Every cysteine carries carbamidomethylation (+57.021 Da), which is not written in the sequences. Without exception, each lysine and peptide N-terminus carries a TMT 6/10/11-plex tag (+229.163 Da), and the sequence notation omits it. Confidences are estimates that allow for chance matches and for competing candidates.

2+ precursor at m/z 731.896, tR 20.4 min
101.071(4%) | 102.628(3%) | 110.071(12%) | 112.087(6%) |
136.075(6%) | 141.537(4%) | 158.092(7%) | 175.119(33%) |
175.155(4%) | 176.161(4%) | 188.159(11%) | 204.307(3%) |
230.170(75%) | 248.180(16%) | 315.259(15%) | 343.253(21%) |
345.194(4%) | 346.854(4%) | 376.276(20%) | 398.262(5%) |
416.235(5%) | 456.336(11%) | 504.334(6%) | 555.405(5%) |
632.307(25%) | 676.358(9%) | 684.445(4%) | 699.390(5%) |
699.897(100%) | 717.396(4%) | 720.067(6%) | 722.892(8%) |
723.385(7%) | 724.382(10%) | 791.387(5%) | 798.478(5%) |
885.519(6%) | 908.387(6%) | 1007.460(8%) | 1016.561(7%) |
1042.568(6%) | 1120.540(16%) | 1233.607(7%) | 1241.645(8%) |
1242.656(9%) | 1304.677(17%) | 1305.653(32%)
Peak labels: 175.12 [y1 +R], 908.39 [y8], 1007.46 [y9 +V], 1120.54 [y10 +L], 343.25 [b1 +L], 456.34 [b2 +L], 555.41 [b3 +V], 684.45 [b4 +E], 885.52 [b6 +NS], 1016.56 [b7 +M], 158.09 [y1-NH3], 315.26 [a1], 722.89 [precursor-H2O^2], 723.39 [precursor-NH3^2], 101.07 [imm. Q], 112.09 [imm. R-NH3], 230.17 [cleaved tag]
Putative IDs:
#1 LLVENSMQGSR | 0.99
Mods: only the fixed ones
Calculated mass: 1461.7813 Da
Matched intensity: 40%
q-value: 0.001
Species: Gallus gallus
Measured neutral mass: 1461.777 Da

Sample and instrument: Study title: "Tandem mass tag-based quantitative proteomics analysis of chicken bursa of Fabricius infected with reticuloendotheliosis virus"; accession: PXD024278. Species of origin: Gallus gallus. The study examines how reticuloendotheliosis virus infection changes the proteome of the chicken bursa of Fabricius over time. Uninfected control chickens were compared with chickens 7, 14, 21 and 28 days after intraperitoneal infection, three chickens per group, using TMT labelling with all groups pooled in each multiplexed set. Digestion protease: trypsin. MS2 spectra: HCD, acquired on Q Exactive Plus.